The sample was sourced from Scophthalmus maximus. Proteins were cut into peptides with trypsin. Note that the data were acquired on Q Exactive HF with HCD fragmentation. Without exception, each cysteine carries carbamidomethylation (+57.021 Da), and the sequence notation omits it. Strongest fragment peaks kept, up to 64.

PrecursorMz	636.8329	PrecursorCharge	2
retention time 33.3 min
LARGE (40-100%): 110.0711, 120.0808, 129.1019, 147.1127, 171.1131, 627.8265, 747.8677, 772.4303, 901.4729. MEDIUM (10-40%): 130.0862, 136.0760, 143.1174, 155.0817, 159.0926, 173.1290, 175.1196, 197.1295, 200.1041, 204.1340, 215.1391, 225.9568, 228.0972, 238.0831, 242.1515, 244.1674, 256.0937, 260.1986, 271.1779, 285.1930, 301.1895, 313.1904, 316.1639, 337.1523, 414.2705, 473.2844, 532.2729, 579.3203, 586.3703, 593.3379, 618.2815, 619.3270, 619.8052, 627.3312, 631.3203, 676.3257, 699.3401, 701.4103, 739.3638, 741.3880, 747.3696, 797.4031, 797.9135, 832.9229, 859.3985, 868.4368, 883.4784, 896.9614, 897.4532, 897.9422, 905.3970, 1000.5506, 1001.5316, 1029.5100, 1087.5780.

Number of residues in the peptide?
Number of residues: 11.

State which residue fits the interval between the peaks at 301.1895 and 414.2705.
The spacing comes out at 113.0810. That corresponds to leucine or isoleucine (L/I), residue mass 113.0841.

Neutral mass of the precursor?
1271.651 Da, from (m/z − 1.00728) × 2.

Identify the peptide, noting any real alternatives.
DFLRPDDLGPK [0.99]

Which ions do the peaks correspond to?
Imm-F	120.0808
y1-H2O	129.1019
y1-NH3	130.0862
y1	147.1127
y2	244.1674
y3	301.1895
y4	414.2705
y10^2	579.3203
p-H2O^2	627.8265
y7	741.3880
b7	859.3985
b9	1029.5100

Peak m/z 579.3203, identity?
mz=579.3203; ion=y10^2; description=the last 10 residues (FLRPDDLGPK), charge 2+

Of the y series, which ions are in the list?
y1, y2, y3, y4, y7 and y10.

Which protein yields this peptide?
Putative calpain-9 (SMAX5B_021291, A0A2U9BMI8), residues 982 to 992 (shared; other genes: 2).